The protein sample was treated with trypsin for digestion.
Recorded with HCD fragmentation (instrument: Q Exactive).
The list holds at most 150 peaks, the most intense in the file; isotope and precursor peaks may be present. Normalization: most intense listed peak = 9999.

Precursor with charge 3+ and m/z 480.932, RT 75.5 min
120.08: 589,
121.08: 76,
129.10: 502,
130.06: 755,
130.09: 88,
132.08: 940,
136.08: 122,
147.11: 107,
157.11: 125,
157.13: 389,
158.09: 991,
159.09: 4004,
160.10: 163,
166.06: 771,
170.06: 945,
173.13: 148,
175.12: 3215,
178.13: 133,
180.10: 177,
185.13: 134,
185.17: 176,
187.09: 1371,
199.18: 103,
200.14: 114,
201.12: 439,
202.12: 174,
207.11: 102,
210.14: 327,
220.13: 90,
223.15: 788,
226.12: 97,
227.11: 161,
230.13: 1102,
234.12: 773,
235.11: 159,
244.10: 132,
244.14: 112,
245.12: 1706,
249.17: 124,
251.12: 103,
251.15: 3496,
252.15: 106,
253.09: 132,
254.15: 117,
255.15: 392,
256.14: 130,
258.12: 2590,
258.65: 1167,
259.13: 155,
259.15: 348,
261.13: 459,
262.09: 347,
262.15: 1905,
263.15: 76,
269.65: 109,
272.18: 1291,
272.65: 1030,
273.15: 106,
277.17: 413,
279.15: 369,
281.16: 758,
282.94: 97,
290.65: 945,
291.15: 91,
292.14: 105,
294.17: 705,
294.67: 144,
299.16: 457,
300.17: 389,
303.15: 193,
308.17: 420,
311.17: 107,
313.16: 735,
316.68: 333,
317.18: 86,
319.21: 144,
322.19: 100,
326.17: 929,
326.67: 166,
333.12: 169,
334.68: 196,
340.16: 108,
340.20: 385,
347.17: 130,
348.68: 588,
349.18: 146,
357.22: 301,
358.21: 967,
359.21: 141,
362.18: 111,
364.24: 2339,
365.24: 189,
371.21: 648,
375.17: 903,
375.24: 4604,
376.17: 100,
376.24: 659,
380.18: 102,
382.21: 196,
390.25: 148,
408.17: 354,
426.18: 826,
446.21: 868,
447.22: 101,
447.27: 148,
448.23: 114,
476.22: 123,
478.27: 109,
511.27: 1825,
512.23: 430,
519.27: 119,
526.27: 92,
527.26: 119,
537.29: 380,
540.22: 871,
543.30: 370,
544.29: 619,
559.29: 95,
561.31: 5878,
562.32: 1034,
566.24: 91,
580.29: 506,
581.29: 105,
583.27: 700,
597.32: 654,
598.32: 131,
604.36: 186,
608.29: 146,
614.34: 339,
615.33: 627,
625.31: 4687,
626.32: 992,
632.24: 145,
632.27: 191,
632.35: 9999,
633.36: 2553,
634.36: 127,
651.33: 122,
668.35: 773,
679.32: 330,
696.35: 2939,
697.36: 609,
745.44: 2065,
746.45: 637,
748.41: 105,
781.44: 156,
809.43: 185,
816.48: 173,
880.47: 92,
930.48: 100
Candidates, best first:
1. LHIM(+15.99)NALAWLSR 99%
Modifications: oxidation on M4
Monoisotopic mass: 1439.7707 Da
Matched intensity: 77%
Order not shown by the fragments: L1-H2
Fragment matches: {"157.11": "y1-H2O", "157.13": "int. AL-CO", "158.09": "y1-NH3", "159.09": "imm(W)", "160.10": "imm(W) M+1", "173.13": "int. LS-CO", "175.12": "y1", "185.13": "int. AL", "201.12": "int. LS", "223.15": "a2", "230.13": "int. AW-CO", "244.14": "y2-H2O", "245.12": "y2-NH3", "251.15": "b2", "252.15": "b2 M+1", "256.14": "b4^2+", "258.12": "int. AW", "259.13": "int. AW M+1", "261.13": "int. IM(+15.99)", "262.09": "int. M(+15.99)N", "262.15": "y2", "272.18": "int. WL-CO", "272.65": "y4-NH3^2+", "273.15": "y4-NH3^2+ M+1", "281.16": "y4^2+", "300.17": "int. WL", "308.17": "y5-NH3^2+", "313.16": "b5^2+", "316.68": "y5^2+", "317.18": "y5^2+ M+1", "333.12": "int. M(+15.99)NA", "340.16": "b6-NH3^2+", "348.68": "b6^2+", "349.18": "b6^2+ M+1", "357.22": "y3-H2O", "358.21": "y3-NH3", "359.21": "y3-NH3 M+1", "364.24": "b3", "365.24": "b3 M+1", "371.21": "int. LAW", "375.17": "int. IM(+15.99)N", "375.24": "y3", "376.17": "int. IM(+15.99)N M+1", "376.24": "y3 M+1", "446.21": "int. IM(+15.99)NA", "447.27": "b4-CH4SO", "511.27": "b4", "512.23": "int. HIM(+15.99)N", "543.30": "y4-H2O", "544.29": "y4-NH3", "561.31": "y4", "562.32": "y4 M+1", "597.32": "a5", "598.32": "a5 M+1", "608.29": "b5-NH3", "614.34": "y5-H2O", "615.33": "y5-NH3", "625.31": "b5", "626.32": "b5 M+1", "632.35": "y5", "633.36": "y5 M+1", "634.36": "y5 M+2", "668.35": "a6", "679.32": "b6-NH3", "696.35": "b6", "697.36": "b6 M+1", "745.44": "y6", "781.44": "a7", "809.43": "b7", "816.48": "y7", "880.47": "b8"}